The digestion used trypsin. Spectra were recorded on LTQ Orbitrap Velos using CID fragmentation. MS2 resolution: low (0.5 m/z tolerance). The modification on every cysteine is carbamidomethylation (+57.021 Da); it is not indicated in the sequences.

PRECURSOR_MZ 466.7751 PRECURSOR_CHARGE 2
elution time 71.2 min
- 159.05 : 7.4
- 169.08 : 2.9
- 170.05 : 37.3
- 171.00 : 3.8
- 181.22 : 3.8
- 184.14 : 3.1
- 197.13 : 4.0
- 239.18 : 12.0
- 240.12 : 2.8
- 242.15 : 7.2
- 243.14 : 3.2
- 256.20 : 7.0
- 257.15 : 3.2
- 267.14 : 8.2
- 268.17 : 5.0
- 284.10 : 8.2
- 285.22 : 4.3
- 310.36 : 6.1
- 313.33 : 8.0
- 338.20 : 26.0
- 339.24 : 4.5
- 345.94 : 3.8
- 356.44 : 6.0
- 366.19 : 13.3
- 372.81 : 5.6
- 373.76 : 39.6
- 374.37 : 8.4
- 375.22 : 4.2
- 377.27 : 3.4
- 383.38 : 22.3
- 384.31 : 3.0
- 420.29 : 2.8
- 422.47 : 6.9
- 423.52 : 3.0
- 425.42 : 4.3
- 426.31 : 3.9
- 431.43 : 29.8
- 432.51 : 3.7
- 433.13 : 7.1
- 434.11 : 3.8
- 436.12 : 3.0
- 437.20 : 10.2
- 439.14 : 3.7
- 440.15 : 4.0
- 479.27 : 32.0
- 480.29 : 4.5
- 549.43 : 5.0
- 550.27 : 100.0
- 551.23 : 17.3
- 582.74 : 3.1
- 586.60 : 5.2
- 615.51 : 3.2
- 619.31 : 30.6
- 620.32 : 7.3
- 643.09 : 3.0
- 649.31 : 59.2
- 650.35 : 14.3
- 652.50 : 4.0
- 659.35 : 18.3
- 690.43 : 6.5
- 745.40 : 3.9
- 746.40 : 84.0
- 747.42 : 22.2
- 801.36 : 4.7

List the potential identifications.
1) WPVAGQIR[Label:13C(6)] - 99%

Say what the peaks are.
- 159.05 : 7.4 unassigned
- 169.08 : 2.9 unassigned
- 170.05 : 37.3 unassigned
- 171.00 : 3.8 unassigned
- 181.22 : 3.8 y1
- 184.14 : 3.1 unassigned
- 197.13 : 4.0 unassigned
- 239.18 : 12.0 unassigned
- 240.12 : 2.8 unassigned
- 242.15 : 7.2 unassigned
- 243.14 : 3.2 unassigned
- 256.20 : 7.0 a2
- 257.15 : 3.2 unassigned
- 267.14 : 8.2 unassigned
- 268.17 : 5.0 unassigned
- 284.10 : 8.2 b2
- 285.22 : 4.3 unassigned
- 310.36 : 6.1 unassigned
- 313.33 : 8.0 unassigned
- 338.20 : 26.0 unassigned
- 339.24 : 4.5 unassigned
- 345.94 : 3.8 unassigned
- 356.44 : 6.0 unassigned
- 366.19 : 13.3 b3-NH3
- 372.81 : 5.6 unassigned
- 373.76 : 39.6 y7^2
- 374.37 : 8.4 unassigned
- 375.22 : 4.2 unassigned
- 377.27 : 3.4 unassigned
- 383.38 : 22.3 unassigned
- 384.31 : 3.0 unassigned
- 420.29 : 2.8 unassigned
- 422.47 : 6.9 unassigned
- 423.52 : 3.0 unassigned
- 425.42 : 4.3 unassigned
- 426.31 : 3.9 unassigned
- 431.43 : 29.8 unassigned
- 432.51 : 3.7 unassigned
- 433.13 : 7.1 unassigned
- 434.11 : 3.8 unassigned
- 436.12 : 3.0 b4-H2O
- 437.20 : 10.2 unassigned
- 439.14 : 3.7 unassigned
- 440.15 : 4.0 unassigned
- 479.27 : 32.0 y4
- 480.29 : 4.5 y4 13C
- 549.43 : 5.0 unassigned
- 550.27 : 100.0 y5
- 551.23 : 17.3 y5 13C
- 582.74 : 3.1 unassigned
- 586.60 : 5.2 unassigned
- 615.51 : 3.2 unassigned
- 619.31 : 30.6 unassigned
- 620.32 : 7.3 unassigned
- 643.09 : 3.0 unassigned
- 649.31 : 59.2 y6
- 650.35 : 14.3 y6 13C
- 652.50 : 4.0 unassigned
- 659.35 : 18.3 unassigned
- 690.43 : 6.5 unassigned
- 745.40 : 3.9 unassigned
- 746.40 : 84.0 y7
- 747.42 : 22.2 y7 13C
- 801.36 : 4.7 unassigned